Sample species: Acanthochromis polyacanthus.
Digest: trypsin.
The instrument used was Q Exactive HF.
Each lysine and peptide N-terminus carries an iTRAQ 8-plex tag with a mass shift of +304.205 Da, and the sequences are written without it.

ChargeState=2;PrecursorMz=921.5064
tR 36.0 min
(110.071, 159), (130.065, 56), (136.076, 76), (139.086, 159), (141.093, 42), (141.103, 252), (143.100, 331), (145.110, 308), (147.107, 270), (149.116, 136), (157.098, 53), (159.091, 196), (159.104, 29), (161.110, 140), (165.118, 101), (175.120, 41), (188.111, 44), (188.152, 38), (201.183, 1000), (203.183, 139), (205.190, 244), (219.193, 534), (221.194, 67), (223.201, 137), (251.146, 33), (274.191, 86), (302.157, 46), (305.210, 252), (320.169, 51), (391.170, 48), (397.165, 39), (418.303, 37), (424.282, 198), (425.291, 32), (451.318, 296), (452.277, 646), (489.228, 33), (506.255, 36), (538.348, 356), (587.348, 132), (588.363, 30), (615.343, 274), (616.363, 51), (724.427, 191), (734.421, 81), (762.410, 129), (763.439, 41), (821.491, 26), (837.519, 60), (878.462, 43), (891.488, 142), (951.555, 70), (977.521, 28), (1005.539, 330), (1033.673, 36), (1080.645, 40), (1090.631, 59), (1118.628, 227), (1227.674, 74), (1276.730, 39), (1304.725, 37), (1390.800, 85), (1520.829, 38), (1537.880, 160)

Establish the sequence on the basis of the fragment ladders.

Neutral mass 1840.998 Da (precursor m/z 921.5064, 2+).

The y ions, taken from the C-terminus, build up from water plus a proton (19.018):
y1 451.318: +432.300 = K(+304.21)
y2 538.348: +87.030 = S
y3 724.427: +186.079 = W
y4 837.519: +113.092 = L/I
y5 951.555: +114.036 = N
y7 1227.674: +276.119 = a gap, perhaps E + F
From the end of the y ladder to the whole peptide (MH+): 614.33 = a gap, perhaps F + Y, after taking off the terminal +304.21

b ions, from the N-terminus, starting at a proton (1.007):
b1 452.277: +451.270 = F with the terminal +304.21
b2 615.343: +163.066 = Y
b3 762.410: +147.067 = F

Joining the ladders at b 762.410 and y 951.555: 129.05 = E

Peptide: FYFENLWSK | calculated mass: 1840.997 Da. These steps cannot tell L from I.

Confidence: 0.99
Fragment matches:
- 136.08: imm. Y
- 159.09: imm. W
- 305.21: whole tag
- 424.28: a1+
- 451.32: y1+
- 452.28: b1+
- 538.35: y2+
- 587.35: a2+
- 615.34: b2+
- 724.43: y3+
- 734.42: a3+
- 762.41: b3+
- 837.52: y4+
- 951.56: y5+
- 1227.67: y7+